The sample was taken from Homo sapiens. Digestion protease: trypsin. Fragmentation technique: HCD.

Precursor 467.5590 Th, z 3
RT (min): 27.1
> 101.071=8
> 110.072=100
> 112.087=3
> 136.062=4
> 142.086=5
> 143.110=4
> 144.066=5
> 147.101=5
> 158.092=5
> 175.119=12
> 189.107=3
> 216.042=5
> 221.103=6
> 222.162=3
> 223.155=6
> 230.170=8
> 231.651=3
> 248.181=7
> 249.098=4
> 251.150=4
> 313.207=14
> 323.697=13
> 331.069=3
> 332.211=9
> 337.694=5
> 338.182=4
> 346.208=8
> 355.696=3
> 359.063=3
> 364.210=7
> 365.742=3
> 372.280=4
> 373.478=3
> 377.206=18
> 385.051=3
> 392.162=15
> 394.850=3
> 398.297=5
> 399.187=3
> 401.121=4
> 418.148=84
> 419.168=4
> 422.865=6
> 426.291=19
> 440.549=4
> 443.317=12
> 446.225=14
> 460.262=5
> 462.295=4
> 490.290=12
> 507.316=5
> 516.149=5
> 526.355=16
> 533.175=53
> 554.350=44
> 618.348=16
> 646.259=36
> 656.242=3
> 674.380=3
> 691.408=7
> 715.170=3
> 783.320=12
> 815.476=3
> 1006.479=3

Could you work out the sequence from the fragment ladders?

Precursor: m/z 467.5590; charge: 3+; neutral mass: 1399.655 Da.

Stepping through the y ions from the C-terminus, beginning from water plus a proton (19.018):
y1 175.119: +156.101 = R
y2 418.148: +243.029 = Y(+79.97)
y3 533.175: +115.027 = D
y4 646.259: +113.084 = L/I
y5 783.320: +137.061 = H
Last y -> MH+ (whole peptide): 617.34 = an unassigned stretch

b series | from N-terminus | start H+ (1.007):
b1 377.206: +376.199 = M(+15.99) with the terminal +229.16
b2 490.290: +113.084 = L/I
b3 618.348: +128.058 = Q

Answer: the peptide is [TMT6plex]-M[Oxidation]LQHIDY[Phospho]R, with calculated mass 1399.652 Da. Caveat: nothing in these steps tells L from I.

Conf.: 99%
Peak assignments: {"101.071": "immonium Q", "110.072": "immonium H", "112.087": "immonium R-NH3", "158.092": "y(1)-NH3", "175.119": "y(1)", "216.042": "immonium Y(ph)", "223.155": "internal HI-CO", "230.170": "whole tag", "251.150": "internal HI", "331.069": "internal DY[Phospho]-CO", "359.063": "internal DY[Phospho]", "377.206": "b(1)", "392.162": "y(5)^2", "401.121": "y(2)-NH3", "418.148": "y(2)", "426.291": "b(2)-CH4SO", "446.225": "precursor-CH4SO^3", "462.295": "a(2)", "490.290": "b(2)", "516.149": "y(3)-NH3", "533.175": "y(3)", "554.350": "b(3)-CH4SO", "618.348": "b(3)", "646.259": "y(4)", "691.408": "b(4)-CH4SO", "783.320": "y(5)"}